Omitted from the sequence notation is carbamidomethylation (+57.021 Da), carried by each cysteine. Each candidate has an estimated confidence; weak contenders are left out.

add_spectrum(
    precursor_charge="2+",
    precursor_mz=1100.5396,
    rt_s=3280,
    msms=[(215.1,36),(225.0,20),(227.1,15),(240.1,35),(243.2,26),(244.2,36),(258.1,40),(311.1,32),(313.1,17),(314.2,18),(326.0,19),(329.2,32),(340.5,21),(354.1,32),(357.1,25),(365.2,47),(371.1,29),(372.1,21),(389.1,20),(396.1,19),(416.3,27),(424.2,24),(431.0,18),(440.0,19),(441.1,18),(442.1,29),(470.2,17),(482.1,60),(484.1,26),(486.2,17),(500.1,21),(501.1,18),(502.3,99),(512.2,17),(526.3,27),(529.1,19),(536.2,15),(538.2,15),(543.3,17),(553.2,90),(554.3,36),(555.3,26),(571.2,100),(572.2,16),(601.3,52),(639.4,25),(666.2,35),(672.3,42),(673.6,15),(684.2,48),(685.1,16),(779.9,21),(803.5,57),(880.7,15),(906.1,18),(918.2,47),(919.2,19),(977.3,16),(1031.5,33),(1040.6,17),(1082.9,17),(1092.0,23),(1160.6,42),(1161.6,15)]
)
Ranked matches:
  EIEQALLNEEIDMAVHSMK, confident
PTMs: none | Molecular formula: C93H154N24O33S2 | Precursor mass error: +4.3 ppm | Share of listed intensity explained: 54% | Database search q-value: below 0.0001 | Residues the ladder does not order: E1-I2, E3-Q4, L7-E9, S17-K19
Assignments: 571.2 [b5], 502.3 [y4], 553.2 [b5-H2O], 482.1 [b4-H2O], 803.5 [y7], 601.3 [y5], 684.2 [b6], 365.2 [y3], 918.2 [y8], 1160.6 [y10], 672.3 [y6], 554.3 [b5-H2O 13C], 215.1 [a2], 666.2 [b6-H2O], 1031.5 [y9], 354.1 [b3-H2O], 243.2 [b2], 500.1 [b4], 225.0 [b2-H2O], 919.2 [y8 13C], 1040.6 [b9], 543.3 [a5], 572.2 [b5 13C], 685.1 [b6 13C], 1161.6 [y10 13C]

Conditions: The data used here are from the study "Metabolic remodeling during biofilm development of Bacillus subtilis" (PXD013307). The sample originates from Bacillus subtilis subsp. subtilis NCIB 3610 = ATCC 6051 = DSM 10. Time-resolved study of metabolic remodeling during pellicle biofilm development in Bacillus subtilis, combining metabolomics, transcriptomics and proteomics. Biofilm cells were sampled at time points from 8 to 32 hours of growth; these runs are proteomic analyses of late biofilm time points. Conditions of this sample: strain: NCIB 3610; material: pellicle biofilm cells; time: 32 h. The peptides come from proteins digested with trypsin. Fragmentation mode: HCD. The fragment scans are low resolution (about ±0.5 m/z).